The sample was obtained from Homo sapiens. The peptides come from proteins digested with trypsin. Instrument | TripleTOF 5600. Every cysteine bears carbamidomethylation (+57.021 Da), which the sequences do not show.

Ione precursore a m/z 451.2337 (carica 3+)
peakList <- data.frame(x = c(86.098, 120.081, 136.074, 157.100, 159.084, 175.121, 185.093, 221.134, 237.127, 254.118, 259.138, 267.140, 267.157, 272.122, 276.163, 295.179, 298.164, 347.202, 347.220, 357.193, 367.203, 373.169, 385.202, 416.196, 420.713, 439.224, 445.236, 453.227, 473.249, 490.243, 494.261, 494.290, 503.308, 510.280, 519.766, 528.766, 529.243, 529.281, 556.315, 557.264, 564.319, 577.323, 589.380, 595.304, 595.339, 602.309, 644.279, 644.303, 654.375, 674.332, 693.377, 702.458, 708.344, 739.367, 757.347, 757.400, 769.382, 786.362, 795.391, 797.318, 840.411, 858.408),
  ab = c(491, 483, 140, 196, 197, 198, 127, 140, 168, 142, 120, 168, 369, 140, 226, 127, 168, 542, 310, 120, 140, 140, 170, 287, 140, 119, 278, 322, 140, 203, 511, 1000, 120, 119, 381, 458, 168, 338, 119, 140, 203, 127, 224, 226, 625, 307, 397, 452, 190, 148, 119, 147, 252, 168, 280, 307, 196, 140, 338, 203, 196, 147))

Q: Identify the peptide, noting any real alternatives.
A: SPSLGSDLTFATR, confident, 99%

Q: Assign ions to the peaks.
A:
* 175.121 = y1
* 276.163 = y2
* 347.202 = y3
* 494.261 = y4
* 595.304 = y5
* 298.164 = y5²⁺
* 185.093 = b2
* 272.122 = b3
* 385.202 = b4
* 644.279 = b7
* 858.408 = b9
* 259.138 = y2-NH3
* 254.118 = b3-H2O
* 367.203 = b4-H2O
* 739.367 = b8-H2O
* 840.411 = b9-H2O
* 157.100 = a2
* 445.236 = parent-H2O³⁺
* 373.169 = internal LGSD
* 86.098 = immonium L/I
* 120.081 = immonium F

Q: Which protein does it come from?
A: Beta-2-syntrophin (SNTB2, Q13425), residues 393 to 405.

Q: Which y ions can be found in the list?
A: y1, y2, y3, y4 and y5.

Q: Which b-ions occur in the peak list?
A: b2, b3, b4, b7 and b9.